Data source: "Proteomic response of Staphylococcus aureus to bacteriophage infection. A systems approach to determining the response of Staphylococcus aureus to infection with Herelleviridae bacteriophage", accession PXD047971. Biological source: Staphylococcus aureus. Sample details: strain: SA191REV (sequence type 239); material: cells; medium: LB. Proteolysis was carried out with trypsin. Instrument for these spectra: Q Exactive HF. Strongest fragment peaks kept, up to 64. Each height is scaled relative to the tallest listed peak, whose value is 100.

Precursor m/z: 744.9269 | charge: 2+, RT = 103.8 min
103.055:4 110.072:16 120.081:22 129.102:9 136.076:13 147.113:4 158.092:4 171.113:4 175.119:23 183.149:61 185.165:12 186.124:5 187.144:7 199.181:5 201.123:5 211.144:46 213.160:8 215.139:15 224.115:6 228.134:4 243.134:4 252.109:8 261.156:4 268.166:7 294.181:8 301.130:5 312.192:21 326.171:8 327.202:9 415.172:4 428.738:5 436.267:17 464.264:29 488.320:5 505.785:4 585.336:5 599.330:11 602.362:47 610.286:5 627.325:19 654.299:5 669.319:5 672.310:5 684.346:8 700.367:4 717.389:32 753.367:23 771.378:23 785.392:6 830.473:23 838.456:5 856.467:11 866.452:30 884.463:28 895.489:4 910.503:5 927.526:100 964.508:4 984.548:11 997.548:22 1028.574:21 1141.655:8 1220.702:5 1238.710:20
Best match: VINVVGAIIFSDNK
Match probability: 90%
Other possibilities: none close
Share of listed intensity explained: 8%; Measured neutral mass: 1487.839 Da
Marked peaks: 120.081 (imm F), 129.102 (y1-H2O), 147.113 (y1), 185.165 (a2), 213.160 (b2), 261.156 (y2), 327.202 (b3), 610.286 (y5), 964.508 (y9)
Likely co-fragmented peptide: VINHYGSLIPLTPLDNSLLR (3+), giving 175.119 (y1), 464.264 (b4), 488.320 (y4), 602.362 (y5), 627.325 (b5), 684.346 (b6), 717.389 (y6), 771.378 (b7), 830.473 (y7), 884.463 (b8), 927.526 (y8), 997.548 (b9), 1028.574 (y9), 1141.655 (y10), 1238.710 (y11)